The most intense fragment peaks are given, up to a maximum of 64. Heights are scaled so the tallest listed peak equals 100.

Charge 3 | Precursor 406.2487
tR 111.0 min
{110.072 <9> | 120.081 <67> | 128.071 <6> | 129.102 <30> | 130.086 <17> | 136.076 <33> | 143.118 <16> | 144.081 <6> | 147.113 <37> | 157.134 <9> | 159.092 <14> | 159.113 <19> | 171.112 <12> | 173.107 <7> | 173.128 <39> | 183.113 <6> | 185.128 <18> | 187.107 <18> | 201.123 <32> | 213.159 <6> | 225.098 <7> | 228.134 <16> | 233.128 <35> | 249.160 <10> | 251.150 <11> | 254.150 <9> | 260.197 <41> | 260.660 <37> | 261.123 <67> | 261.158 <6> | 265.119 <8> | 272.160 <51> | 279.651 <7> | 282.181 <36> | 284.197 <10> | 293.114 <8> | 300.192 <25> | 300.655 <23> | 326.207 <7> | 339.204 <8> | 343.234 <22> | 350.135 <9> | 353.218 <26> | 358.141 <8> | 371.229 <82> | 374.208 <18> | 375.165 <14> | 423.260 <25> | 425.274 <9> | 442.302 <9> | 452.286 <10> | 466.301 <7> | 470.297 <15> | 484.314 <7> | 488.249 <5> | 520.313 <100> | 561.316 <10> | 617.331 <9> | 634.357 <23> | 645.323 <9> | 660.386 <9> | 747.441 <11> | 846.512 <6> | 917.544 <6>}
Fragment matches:
- 129.102: y1-18
- 130.086: y1-17
- 136.076: immonium Y
- 143.118: internal AV-28
- 147.113: y1
- 157.134: internal LA-28
- 159.113: a2
- 171.112: internal AV
- 173.128: internal SL-28
- 183.113: internal SL-18
- 185.128: internal LA
- 187.107: b2
- 201.123: internal SL
- 213.159: internal VL
- 228.134: internal LN
- 233.128: internal PY-28
- 254.150: internal SLA-18
- 260.197: y2
- 260.660: y4^2
- 261.123: internal PY
- 272.160: internal SLA
- 282.181: b3-18
- 284.197: internal LAV
- 300.192: b3
- 343.234: a4
- 353.218: b4-18
- 371.229: b4
- 374.208: internal PYI
- 375.165: internal NPY
- 423.260: y3
- 442.302: a5
- 452.286: b5-18
- 470.297: b5
- 488.249: internal LNPY
- 520.313: y4
- 617.331: y5-17
- 634.357: y5
- 747.441: y6
- 846.512: y7
- 917.544: y8
Candidate: VSLAVLNPYIK
Chance of being right: 0.99
Chemical formula: C58H97N13O15
Calculated mass: 1215.7227 Da
Explained intensity: 79%
Cleavages seen: 9 of 10
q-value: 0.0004
Protein: ATP synthase peripheral stalk subunit OSCP, mitochondrial (Atp5po, Q9DB20)
Organism: Mus musculus

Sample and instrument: The sample comes from Mus musculus. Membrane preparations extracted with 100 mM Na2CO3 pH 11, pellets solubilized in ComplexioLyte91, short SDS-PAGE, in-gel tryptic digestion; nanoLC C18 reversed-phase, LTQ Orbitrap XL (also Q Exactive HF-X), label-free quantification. Sample details: genotype: wild type; material: heart; extract: integral membrane fraction (carbonate-extracted); time: adult. Digestion: trypsin.